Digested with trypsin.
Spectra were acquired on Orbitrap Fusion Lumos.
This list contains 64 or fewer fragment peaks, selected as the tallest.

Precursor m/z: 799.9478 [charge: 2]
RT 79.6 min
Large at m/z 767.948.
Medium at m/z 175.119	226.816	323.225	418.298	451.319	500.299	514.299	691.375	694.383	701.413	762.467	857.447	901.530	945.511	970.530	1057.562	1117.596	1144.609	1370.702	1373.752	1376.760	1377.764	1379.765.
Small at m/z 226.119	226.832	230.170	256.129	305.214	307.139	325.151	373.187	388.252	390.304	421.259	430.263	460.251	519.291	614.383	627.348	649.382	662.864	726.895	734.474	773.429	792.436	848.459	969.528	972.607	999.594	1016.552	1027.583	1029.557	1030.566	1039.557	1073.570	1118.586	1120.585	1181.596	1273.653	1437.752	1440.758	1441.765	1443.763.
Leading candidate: (tmtpro)-ISSGLPIFAM(ox)SR
P(correct): 90%
Monoisotopic mass: 1597.8823 Da | Error: -0.8 ppm | Precursor neutral mass: 1597.881 Da
Fragment matches: {"175.119": "y1", "305.214": "intact tag", "390.304": "a1", "418.298": "b1", "649.382": "b4", "734.474": "a5", "762.467": "b5", "767.948": "parent-CH4SO++", "773.429": "y7-CH4SO", "972.607": "b7", "1030.566": "y10-CH4SO", "1117.596": "y11-CH4SO", "1181.596": "y11"}
Probably co-isolated: (tmtpro)-FNQYLSPGTSVSLSYK(tmtpro) (3+, m/z 800.45): y1 451.319, y2 614.383, b3 694.383, y3 701.413, b4 857.447, y5 901.530, b5 970.530, b6 1057.562